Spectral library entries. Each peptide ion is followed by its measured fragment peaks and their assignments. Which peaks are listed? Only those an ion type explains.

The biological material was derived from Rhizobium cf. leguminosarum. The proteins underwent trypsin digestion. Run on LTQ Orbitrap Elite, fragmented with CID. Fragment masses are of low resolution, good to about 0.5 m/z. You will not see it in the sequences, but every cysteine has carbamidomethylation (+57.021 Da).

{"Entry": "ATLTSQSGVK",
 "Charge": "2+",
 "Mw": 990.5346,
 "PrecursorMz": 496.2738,
 "mzs": [268.0,369.1,387.1,388.3,390.1,410.1,456.1,460.7,474.2,487.2,518.2,519.1,605.3,606.2,706.3,707.3,819.4,820.4,827.4,845.4,846.4],
 "intensities": [13.4,2.2,9.7,1.1,6.5,27.4,3.3,7.2,2.7,100.0,4.5,2.1,22.1,4.1,37.6,10.3,24.4,6.0,2.5,5.1,2.1],
 "assignment": ["b3-18","b4-18","b4","b4+i","y4","y8^2","b5-18","y9^2","b5","precursor-18^2","y5","y5+i","y6","y6+i","y7","y7+i","y8","y8+i","b9-18","b9","b9+i"]}
P(correct): 99%

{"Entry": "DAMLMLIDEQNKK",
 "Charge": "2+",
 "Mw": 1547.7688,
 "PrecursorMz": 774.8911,
 "mzs": [318.0,431.0,432.0,517.2,544.2,559.7,562.1,563.1,616.3,628.2,646.2,647.2,657.2,675.3,676.2,682.2,717.3,744.3,745.3,761.3,762.2,766.2,788.3,789.3,856.3,857.4,858.3,874.4,875.4,970.4,987.5,988.5,1032.4,1118.5,1119.5,1231.6,1402.6],
 "intensities": [34.8,39.3,9.2,9.9,9.2,26.3,31.6,9.1,22.2,12.8,52.2,27.5,12.9,45.7,21.9,50.0,21.7,71.9,30.1,87.8,29.2,46.0,16.4,7.0,8.3,33.4,20.2,100.0,44.5,8.3,99.0,53.6,6.9,68.5,45.7,16.0,9.0],
 "assignment": ["b3","b4","b4+i","y4","b5-18","y9^2","b5","b5+i","y10^2","y5-18","y5","y5+i","b6-18","b6","b6+i","y11^2","y12^2","y6-17","y6-17+i","y6","y6+i","precursor-18^2","b7","b7+i","y7-18","y7-17","y7-17+i","y7","y7+i","y8-17","y8","y8+i","b9","y9","y9+i","y10","b12"]}
P(correct): 99%

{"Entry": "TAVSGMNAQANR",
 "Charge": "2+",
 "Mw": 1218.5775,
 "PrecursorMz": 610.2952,
 "mzs": [175.0,272.0,289.0,359.1,360.1,398.1,416.2,474.7,488.2,489.1,524.2,529.2,530.1,547.2,559.2,560.3,601.3,644.3,661.3,673.3,674.3,714.3,715.2,716.2,732.3,733.4,804.4,805.4,842.4,860.4,861.4,862.4,914.4,931.4,932.4,948.4,949.4,1045.5,1046.6,1047.5,1048.5],
 "intensities": [4.0,14.5,14.4,8.2,24.7,4.3,4.2,14.1,26.2,3.9,100.0,14.1,3.1,16.1,21.2,9.7,79.2,15.9,4.7,34.8,8.1,2.7,5.3,2.7,9.3,3.4,15.9,8.1,5.2,13.7,61.1,21.5,3.8,16.5,9.1,89.1,32.3,6.8,4.7,11.3,6.4],
 "assignment": ["y1","b3","y2","b4","y3","b5-18","b5","y9^2","y4","y4+i","y10^2","b6-18","b6-18+i","b6","y5","y5+i","precursor-18^2","b7-17","b7","y6","y6+i","b8-18","b8-17","b8-17+i","b8","b8+i","y7","y7+i","b9-18","b9","y8","y8+i","b10-17","b10","b10+i","y9","y9+i","b11","b11+i","y10","y10+i"]}
P(correct): 99%

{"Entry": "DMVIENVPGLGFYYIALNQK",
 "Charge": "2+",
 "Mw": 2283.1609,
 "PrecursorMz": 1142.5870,
 "mzs": [573.3,685.2,784.2,801.3,802.4,849.5,1012.5,1051.4,1068.5,1069.3,1107.5,1216.6,1217.5,1386.7,1435.6,1466.8,1483.8,1484.8,1582.7,1583.8,1711.7],
 "intensities": [4.6,2.4,9.9,24.8,2.4,3.9,3.8,3.6,11.8,2.3,7.5,17.3,2.5,4.6,2.6,3.1,100.0,26.7,4.9,4.9,7.6],
 "assignment": ["y5","b6-17","b7-17","b7","b7+i","y7","y8","b10-17","b10","b10+i","b11-18","y10","y10+i","y12","b13","y13-17","y13","y13+i","y14","y14+i","b15"]}
P(correct): 99%

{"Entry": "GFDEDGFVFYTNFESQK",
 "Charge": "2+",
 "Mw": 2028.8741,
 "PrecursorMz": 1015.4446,
 "mzs": [362.1,491.2,546.1,564.1,603.1,638.2,639.1,735.3,750.2,752.3,753.3,768.2,769.3,849.3,850.3,853.3,854.3,855.8,867.2,868.3,913.4,996.4,1145.4,1146.4,1159.4,1163.5,1164.5,1177.4,1178.3,1244.6,1260.5,1261.3,1262.5,1263.6,1278.3,1279.5,1409.7,1410.6,1466.7,1467.6,1581.6,1582.6,1668.7,1669.7],
 "intensities": [7.9,3.6,3.9,8.7,5.8,8.5,3.5,3.0,7.7,19.0,7.1,12.5,4.0,17.2,6.6,36.0,15.5,3.6,27.3,14.4,4.6,7.2,4.1,6.6,4.0,100.0,69.2,17.7,7.6,4.5,8.2,5.2,50.1,36.2,6.8,4.9,8.1,4.2,24.6,23.4,9.4,3.8,9.7,7.5],
 "assignment": ["y3","y4","b5-18","b5","b6-18","y5","y5+i","y6-17","b7-18","y6","y6+i","b7","b7+i","b8-18","b8-18+i","y7","y7+i","y14^2","b8","b8+i","y15^2","b9-18","y9-18","y9-17","b10-18","y9","y9+i","b10","b10+i","y10-18","b11-18","b11-18+i","y10","y10+i","b11","b11+i","y11","y11+i","y12","y12+i","y13","y13+i","b14","b14+i"]}
P(correct): 99%